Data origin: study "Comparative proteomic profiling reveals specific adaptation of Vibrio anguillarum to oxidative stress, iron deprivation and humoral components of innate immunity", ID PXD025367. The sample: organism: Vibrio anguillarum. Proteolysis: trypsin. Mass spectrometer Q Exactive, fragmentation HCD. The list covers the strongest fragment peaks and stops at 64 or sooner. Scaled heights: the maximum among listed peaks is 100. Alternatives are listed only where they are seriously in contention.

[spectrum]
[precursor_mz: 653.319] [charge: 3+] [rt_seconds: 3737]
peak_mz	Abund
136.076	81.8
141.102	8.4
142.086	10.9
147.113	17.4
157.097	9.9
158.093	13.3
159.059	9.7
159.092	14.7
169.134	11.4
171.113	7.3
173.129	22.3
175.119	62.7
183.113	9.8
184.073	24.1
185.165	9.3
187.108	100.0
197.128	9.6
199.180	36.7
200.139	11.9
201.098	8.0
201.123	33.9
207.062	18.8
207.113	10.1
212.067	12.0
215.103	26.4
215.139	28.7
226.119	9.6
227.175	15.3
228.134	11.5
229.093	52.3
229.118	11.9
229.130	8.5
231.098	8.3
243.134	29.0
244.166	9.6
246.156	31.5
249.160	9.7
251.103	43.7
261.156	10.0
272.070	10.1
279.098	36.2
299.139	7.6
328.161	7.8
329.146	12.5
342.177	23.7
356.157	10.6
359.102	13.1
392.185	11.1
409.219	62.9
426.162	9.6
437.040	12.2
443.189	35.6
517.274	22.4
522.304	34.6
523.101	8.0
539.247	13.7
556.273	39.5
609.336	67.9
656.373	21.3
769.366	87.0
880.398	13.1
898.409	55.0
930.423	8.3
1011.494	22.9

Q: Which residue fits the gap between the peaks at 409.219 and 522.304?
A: The step is 113.085; leucine or isoleucine (L/I) has residue mass 113.084 and matches it.

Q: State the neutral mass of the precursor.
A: 1956.935 Da; that is (m/z − 1.00728) times 3.

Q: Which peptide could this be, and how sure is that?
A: DVNNIYDILEC[+57.0215]SLYAR
Confidence: very high, 99%
Alternatives: none

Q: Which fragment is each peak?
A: 175.12 -> y1, 246.16 -> y2, 409.22 -> y3, 522.30 -> y4, 609.34 -> y5, 769.37 -> y6, 898.41 -> y7, 1011.49 -> y8, 215.10 -> b2, 329.15 -> b3, 443.19 -> b4, 556.27 -> b5, 158.09 -> y1-NH3, 229.13 -> y2-NH3, 880.40 -> y7-H2O, 426.16 -> b4-NH3, 539.25 -> b5-NH3, 930.42 -> b8-NH3, 187.11 -> a2, 173.13 -> SL-CO internal, 183.11 -> SL-H2O internal, 199.18 -> IL-CO internal, 200.14 -> NI-CO internal, 201.10 -> NN-CO internal, 201.12 -> SL internal, 215.14 -> LE-CO internal, 227.18 -> IL internal, 228.13 -> NI internal, 229.09 -> NN internal, 229.12 -> DI internal, 243.13 -> LE internal, 251.10 -> YD-CO internal, 279.10 -> YD internal, 328.16 -> VNN internal, 342.18 -> NNI internal, 136.08 -> immonium Y